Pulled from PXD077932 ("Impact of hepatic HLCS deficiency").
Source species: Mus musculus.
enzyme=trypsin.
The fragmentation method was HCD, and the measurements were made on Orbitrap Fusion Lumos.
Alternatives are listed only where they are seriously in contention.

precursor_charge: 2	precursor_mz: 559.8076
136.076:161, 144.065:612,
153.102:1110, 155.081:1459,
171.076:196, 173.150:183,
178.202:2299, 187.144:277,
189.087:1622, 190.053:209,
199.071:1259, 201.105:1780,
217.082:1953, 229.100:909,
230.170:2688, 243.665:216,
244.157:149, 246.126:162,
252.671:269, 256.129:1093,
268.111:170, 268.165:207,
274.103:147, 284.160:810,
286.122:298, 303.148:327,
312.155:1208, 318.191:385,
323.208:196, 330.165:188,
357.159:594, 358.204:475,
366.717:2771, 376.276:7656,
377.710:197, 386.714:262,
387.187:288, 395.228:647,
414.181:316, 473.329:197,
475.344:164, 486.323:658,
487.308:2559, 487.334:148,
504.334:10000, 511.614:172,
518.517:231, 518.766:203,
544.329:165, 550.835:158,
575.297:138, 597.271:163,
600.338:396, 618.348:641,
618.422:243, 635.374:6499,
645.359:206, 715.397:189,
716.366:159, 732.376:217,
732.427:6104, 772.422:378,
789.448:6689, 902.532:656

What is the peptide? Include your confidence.
DTLGPMQK[TMT6plex]
P(correct): 99%

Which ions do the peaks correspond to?
376.276: y1 | 504.334: y2 | 635.374: y3 | 732.427: y4 | 366.717: y4++ | 789.448: y5 | 395.228: y5++ | 902.532: y6 | 217.082: b2 | 330.165: b3 | 387.187: b4 | 486.323: y2-H2O | 487.308: y2-NH3 | 618.348: y3-NH3 | 715.397: y4-NH3 | 358.204: y4-NH3++ | 772.422: y5-NH3 | 386.714: y5-NH3++ | 199.071: b2-H2O | 312.155: b3-H2O | 597.271: b6-H2O | 189.087: a2 | 155.081: int GP | 201.105: int PM-CO | 229.100: int PM | 268.165: int LGP | 286.122: int GPM | 357.159: int PMQ | 414.181: int GPMQ | 230.170: whole tag

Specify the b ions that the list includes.
b2, b3 and b4.

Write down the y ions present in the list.
y1, y2, y3, y4, y5 and y6.